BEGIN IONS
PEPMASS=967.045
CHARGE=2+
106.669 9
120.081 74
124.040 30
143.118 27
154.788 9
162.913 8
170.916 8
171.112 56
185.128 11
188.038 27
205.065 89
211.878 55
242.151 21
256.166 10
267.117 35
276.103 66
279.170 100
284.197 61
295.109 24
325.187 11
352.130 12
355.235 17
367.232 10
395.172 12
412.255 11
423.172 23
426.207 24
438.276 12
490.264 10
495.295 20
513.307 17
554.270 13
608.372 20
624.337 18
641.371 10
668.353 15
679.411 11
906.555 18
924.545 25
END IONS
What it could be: {"AVLAGTLANLLSAAIAGM(ox)FI": "90%"}
Modified residues: oxidation on M18
Explained intensity: 77%
Backbone bonds with an ion: 9 of 19
Measured neutral mass: 1932.075 Da
Labelled peaks: y2 279.170; y3 426.207; y5 554.270; b2 171.112; b3 284.197; b4 355.235; b5 412.255; b6 513.307; b10 924.545; y5-CH4SO 490.264; b6-H2O 495.295; b7-H2O 608.372; b8-H2O 679.411; b10-H2O 906.555; a2 143.118; internal LA 185.128; internal GM(ox) 205.065; internal LAG 242.151; internal AAI 256.166; internal M(ox)F-CO 267.117; internal AGM(ox) 276.103; internal M(ox)F 295.109; internal GM(ox)F 352.130; internal AGM(ox)F 423.172; Imm-F 120.081

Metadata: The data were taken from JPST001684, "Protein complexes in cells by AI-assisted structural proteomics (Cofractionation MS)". Sample species: Bacillus subtilis subsp. subtilis str. 168. Experimental condition: strain: 168. Proteolysis was carried out with trypsin. The experiment used Q Exactive as its mass spectrometer.